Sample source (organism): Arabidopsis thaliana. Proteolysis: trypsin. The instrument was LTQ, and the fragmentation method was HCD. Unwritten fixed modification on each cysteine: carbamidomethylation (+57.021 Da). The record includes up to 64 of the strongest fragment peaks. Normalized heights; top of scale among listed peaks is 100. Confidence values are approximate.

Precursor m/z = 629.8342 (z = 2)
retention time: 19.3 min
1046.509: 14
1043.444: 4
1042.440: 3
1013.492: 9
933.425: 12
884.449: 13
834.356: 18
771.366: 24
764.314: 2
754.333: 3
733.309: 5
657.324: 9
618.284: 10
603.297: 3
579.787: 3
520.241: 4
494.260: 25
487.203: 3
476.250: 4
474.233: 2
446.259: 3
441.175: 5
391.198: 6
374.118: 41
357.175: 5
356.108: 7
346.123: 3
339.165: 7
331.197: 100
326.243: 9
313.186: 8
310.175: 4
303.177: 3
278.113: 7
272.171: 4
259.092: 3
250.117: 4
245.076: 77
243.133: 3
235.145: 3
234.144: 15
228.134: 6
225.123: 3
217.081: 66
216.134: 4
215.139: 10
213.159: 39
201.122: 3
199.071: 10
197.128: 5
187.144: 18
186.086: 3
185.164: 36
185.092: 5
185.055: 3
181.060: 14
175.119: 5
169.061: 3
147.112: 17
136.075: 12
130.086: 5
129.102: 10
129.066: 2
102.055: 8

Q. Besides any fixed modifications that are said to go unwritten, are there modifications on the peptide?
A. No, none to report.

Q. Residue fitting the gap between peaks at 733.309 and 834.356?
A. gap=101.047; residue=threonine (T); residue mass=101.048

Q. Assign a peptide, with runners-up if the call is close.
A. IVIVTDGEEQR (very strong)

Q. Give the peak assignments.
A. imm. E = 102.055, y1 = 175.119, a2 = 185.164, b2 = 213.159, y2 = 303.177, b3 = 326.243, y5 = 618.284, y6 = 733.309, y7 = 834.356, y8 = 933.425, y9 = 1046.509
Likely interfering peptide: DEEINYYPSK [z=2] - y1 = 147.112, y2 = 234.144, b2 = 245.076, y3 = 331.197, b3 = 374.118, b4 = 487.203, y4 = 494.260, y5 = 657.324, y6 = 771.366, y7 = 884.449, y8 = 1013.492